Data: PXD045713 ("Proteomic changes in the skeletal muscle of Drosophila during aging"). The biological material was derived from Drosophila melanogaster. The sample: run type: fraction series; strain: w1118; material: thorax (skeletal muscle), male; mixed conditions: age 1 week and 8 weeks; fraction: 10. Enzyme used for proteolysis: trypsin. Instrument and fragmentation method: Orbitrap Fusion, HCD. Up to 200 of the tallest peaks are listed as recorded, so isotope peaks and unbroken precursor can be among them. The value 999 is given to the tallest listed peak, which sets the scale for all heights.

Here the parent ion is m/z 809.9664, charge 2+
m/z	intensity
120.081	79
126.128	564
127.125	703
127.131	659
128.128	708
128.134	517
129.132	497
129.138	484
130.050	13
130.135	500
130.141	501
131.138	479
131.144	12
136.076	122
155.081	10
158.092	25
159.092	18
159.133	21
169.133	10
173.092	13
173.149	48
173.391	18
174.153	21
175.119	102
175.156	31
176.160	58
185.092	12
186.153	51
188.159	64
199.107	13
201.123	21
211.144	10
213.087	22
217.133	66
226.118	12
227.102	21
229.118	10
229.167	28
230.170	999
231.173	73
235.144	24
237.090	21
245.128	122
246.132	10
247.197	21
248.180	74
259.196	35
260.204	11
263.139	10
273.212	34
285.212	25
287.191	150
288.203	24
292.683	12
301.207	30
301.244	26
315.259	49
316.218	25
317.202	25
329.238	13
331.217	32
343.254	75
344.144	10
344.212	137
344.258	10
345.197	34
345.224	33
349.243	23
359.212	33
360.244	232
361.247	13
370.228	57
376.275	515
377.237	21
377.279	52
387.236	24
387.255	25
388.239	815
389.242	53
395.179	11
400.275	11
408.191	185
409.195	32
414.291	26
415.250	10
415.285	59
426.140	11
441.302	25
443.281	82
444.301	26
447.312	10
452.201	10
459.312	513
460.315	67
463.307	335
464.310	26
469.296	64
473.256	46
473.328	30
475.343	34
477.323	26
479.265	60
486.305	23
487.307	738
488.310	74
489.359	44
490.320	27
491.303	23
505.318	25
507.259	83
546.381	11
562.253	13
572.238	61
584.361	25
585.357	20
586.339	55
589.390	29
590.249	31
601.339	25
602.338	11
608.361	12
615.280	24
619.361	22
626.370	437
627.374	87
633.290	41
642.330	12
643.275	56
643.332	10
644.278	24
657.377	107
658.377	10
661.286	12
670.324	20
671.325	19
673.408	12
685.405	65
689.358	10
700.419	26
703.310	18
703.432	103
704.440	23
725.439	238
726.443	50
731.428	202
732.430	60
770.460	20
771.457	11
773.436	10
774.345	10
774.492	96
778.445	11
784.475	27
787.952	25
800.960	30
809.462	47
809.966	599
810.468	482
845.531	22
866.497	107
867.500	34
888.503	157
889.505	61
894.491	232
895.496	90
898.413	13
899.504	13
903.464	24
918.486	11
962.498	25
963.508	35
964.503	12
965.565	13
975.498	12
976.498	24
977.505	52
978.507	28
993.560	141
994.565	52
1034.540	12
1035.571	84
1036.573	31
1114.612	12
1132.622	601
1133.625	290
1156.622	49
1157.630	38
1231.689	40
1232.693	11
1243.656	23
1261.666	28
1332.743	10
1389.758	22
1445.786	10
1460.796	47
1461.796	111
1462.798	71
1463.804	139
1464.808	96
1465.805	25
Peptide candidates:
* [TMT6plex]-GTVPFYVYSK[TMT6plex], 99%
Calculated mass: 1617.9172 Da
Matched intensity: 80%
Bonds covered: 9 of 9
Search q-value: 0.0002
Organism: Drosophila melanogaster
Precursor neutral mass: 1617.918 Da
Residues whose order the peaks leave open: none
Annotated peaks: 230.170: whole tag, 388.239: b2, 487.307: b3, 128.128: reporter ion, 127.125: reporter ion, 127.131: reporter ion, 1132.622: y7, 809.966: prec²⁺, 126.128: reporter ion, 128.134: reporter ion, 376.275: y1, 459.312: a3, 130.141: reporter ion, 130.135: reporter ion, 129.132: reporter ion, 129.138: reporter ion, 810.468: prec²⁺ M+1, 131.138: reporter ion, 626.370: y3, 463.307: y2, 1133.625: y7 M+1, 725.439: y4, 360.244: a2, 894.491: b6, 731.428: b5, 408.191: int PFY, 888.503: y5, 287.191: b1, 993.560: b7, 245.128: int PF, 136.076: immonium Y, 866.497: a6, 703.432: a5, 895.496: b6 M+1, 627.374: y3 M+1, 1035.571: y6, 507.259: int VPFY, 120.081: immonium F, 488.310: b3 M+1, 231.173: whole tag M+1, 460.315: a3 M+1, 217.133: int PF-CO, 469.296: b3-H2O, 889.505: y5 M+1, 732.430: b5 M+1, 370.228: b2-H2O, 389.242: b2 M+1, 994.565: b7 M+1, 377.279: y1 M+1, 726.443: y4 M+1, 1156.622: b8, 1231.689: y8, 1157.630: b8 M+1, 259.196: a1, 867.500: a6 M+1, 409.195: int PFY M+1, 1036.573: y6 M+1, 800.960: prec-H2O²⁺, 464.310: y2 M+1, 584.361: b4, 235.144: int YV-CO, 1243.656: b9, 704.440: a5 M+1, 201.123: int TV, 670.324: int PFYVY, 965.565: a7, 361.247: a2 M+1, 1114.612: y7-H2O, 608.361: y3-H2O, 131.144: reporter ion, 1232.693: y8 M+1, 263.139: int YV, 246.132: int PF M+1, 1332.743: y9